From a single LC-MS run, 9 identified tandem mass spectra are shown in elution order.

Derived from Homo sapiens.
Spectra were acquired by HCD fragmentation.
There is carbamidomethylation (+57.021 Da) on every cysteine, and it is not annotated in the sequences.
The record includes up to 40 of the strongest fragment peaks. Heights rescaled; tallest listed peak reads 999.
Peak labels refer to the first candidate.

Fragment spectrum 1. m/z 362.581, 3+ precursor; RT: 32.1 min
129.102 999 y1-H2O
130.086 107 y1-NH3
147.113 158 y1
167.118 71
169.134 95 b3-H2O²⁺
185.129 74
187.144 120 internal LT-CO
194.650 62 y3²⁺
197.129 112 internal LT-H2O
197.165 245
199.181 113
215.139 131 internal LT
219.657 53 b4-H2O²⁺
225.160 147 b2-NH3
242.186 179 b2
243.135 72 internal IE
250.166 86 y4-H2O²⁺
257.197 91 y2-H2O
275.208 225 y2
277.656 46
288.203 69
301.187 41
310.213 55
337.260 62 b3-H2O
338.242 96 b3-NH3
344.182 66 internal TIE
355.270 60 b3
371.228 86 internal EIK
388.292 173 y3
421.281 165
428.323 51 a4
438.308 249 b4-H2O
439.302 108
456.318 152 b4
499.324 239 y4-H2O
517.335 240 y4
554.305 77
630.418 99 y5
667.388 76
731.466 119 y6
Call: KILTIEIKK
Probability correct: 99%
Elemental formula: C51H96N12O13
Bond coverage: 7 of 8
From protein: DnaJ homolog subfamily B member 4 (DNAJB4, Q9UDY4)
Protein positions: 198-206

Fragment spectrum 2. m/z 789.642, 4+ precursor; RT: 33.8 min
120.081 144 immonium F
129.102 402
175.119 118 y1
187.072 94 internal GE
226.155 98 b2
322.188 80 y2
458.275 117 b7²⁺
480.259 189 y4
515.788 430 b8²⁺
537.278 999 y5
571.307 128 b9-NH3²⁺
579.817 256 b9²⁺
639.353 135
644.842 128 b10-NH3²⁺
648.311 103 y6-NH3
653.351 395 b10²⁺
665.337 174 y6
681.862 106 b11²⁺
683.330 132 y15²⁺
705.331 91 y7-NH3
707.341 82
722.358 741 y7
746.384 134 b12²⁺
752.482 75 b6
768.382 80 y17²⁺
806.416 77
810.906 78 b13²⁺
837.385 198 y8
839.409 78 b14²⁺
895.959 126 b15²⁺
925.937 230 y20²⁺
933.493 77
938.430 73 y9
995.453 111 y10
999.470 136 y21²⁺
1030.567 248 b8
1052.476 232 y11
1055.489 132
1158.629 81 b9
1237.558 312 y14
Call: PKKREIYDQFGEEGLKGGAGGTDGQGGTFR
Probability correct: 99%
Elemental formula: C136H211N41O46
Bond coverage: 22 of 29
From protein: DnaJ homolog subfamily B member 4 (DNAJB4, Q9UDY4)
Protein positions: 58-87

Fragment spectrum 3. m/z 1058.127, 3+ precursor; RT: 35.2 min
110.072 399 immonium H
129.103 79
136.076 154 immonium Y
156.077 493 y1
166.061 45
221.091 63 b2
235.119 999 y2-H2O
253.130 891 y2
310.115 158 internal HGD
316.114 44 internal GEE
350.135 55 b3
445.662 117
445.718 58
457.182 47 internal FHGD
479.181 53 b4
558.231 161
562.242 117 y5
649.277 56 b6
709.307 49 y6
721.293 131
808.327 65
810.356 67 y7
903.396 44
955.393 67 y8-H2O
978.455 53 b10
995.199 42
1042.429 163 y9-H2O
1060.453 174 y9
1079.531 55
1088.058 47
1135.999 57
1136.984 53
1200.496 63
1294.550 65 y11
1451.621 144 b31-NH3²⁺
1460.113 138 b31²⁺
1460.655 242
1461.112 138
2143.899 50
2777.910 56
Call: YGEEGLKGSGPSGGSGGGANGTSFSYTFHGDPH as its M+1 isotope
Probability correct: 90%
Elemental formula: C136H191N39O50
Bond coverage: 12 of 32
From protein: DnaJ homolog subfamily B member 1 (DNAJB1, P25685)
Protein positions: 67-99

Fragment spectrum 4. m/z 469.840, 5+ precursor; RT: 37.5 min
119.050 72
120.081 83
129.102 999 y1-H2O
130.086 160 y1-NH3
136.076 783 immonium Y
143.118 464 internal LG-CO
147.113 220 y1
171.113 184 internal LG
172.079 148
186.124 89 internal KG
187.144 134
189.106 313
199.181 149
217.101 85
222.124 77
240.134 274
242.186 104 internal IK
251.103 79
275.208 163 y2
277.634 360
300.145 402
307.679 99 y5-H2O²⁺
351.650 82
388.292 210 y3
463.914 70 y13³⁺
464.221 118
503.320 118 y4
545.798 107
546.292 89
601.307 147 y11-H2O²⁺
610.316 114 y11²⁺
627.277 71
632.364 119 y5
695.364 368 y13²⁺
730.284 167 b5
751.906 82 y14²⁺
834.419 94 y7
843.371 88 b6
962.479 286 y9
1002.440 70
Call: KDYYCILGIEKGASDEDIKK
Probability correct: 99%
Elemental formula: C103H165N25O35S
Bond coverage: 11 of 19
From protein: DnaJ homolog subfamily B member 4 (DNAJB4, Q9UDY4)
Protein positions: 3-22

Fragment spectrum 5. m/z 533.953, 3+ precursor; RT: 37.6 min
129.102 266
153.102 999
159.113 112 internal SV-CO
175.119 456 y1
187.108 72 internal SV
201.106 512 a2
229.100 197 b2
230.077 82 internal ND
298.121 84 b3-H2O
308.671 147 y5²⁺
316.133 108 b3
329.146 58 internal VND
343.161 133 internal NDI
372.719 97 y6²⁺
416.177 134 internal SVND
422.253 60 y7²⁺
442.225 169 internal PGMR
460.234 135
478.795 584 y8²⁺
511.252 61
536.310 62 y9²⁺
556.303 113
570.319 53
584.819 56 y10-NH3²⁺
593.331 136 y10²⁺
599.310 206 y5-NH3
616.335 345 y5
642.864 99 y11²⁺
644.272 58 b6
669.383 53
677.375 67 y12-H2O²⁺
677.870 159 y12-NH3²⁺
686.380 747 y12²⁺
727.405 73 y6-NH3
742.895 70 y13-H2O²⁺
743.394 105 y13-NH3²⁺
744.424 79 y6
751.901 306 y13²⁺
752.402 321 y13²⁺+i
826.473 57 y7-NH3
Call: PMSVNDIVKPGMRR
Probability correct: 99%
Elemental formula: C67H118N22O19S2
Bond coverage: 10 of 13
From protein: DnaJ homolog subfamily B member 4 (DNAJB4, Q9UDY4)
Protein positions: 278-291

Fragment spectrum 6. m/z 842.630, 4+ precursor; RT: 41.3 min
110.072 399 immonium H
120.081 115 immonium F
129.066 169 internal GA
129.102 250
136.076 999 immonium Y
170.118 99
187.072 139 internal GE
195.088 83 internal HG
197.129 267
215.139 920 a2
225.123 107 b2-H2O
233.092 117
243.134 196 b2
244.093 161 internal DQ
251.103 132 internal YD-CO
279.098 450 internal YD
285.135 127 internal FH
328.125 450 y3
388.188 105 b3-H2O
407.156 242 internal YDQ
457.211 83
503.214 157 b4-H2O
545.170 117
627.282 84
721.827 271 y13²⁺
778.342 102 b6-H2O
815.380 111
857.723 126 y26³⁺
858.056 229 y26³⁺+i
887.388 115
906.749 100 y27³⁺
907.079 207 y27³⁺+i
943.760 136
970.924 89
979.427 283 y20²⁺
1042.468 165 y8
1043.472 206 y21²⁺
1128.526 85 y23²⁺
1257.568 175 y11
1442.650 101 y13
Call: EIYDQFGEEGLKGGAGGTDGQGGTFRYTFHGD as its M+1 isotope
Probability correct: 90%
Elemental formula: C147H208N40O52
Bond coverage: 10 of 31
From protein: DnaJ homolog subfamily B member 4 (DNAJB4, Q9UDY4)
Protein positions: 62-93

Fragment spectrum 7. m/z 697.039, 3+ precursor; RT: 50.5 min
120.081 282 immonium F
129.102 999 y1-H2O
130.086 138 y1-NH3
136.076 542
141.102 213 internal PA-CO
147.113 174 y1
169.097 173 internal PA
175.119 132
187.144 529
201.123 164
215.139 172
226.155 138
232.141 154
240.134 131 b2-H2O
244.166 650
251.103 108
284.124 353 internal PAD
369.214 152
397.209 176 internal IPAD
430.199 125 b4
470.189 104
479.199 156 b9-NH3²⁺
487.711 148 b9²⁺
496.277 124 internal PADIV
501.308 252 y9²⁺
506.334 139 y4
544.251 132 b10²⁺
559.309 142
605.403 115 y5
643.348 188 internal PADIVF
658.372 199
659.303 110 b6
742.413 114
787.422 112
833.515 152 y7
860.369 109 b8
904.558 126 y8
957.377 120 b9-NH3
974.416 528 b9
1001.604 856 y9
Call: KEGDQTSNNIPADIVFVLK as its M+1 isotope
Probability correct: 90%
Elemental formula: C92H150N24O31
Bond coverage: 10 of 18
From protein: DnaJ homolog subfamily B member 1 (DNAJB1, P25685)
Protein positions: 222-240

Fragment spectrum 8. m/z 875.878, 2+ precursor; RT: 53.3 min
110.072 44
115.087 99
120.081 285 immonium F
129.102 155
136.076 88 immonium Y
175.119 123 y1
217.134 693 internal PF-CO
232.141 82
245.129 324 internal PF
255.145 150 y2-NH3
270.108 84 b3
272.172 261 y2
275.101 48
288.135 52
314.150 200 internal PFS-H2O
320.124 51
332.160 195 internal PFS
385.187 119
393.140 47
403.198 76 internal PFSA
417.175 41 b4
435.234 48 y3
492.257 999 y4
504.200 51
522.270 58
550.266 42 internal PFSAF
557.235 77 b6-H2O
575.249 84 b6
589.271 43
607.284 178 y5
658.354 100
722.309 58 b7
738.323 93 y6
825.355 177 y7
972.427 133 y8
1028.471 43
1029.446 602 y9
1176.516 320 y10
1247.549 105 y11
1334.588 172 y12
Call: GDPFSAFGFSMN(deam)GYPR
Probability correct: 99%
Elemental formula: C80H107N19O24S
Bond coverage: 13 of 15
From protein: DnaJ homolog subfamily B member 4 (DNAJB4, Q9UDY4)
Protein positions: 129-144

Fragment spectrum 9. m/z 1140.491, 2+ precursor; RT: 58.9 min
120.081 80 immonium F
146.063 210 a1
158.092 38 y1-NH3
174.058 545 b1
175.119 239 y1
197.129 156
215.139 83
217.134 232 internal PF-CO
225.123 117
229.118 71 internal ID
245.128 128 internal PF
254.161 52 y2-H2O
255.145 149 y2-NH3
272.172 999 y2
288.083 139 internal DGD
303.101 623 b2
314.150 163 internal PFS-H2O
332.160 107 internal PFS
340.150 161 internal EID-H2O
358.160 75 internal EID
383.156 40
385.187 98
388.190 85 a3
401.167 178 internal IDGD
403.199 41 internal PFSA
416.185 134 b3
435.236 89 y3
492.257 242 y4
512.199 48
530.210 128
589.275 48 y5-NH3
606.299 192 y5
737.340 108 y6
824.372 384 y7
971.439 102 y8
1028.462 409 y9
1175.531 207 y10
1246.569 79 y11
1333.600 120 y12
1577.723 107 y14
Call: (ac)-MEIDGDPFSAFGFSMNGYPR
Probability correct: 99%
Elemental formula: C102H142N24O32S2
Bond coverage: 16 of 19
From protein: DnaJ homolog subfamily B member 4 (DNAJB4, Q9UDY4)
Protein positions: 125-144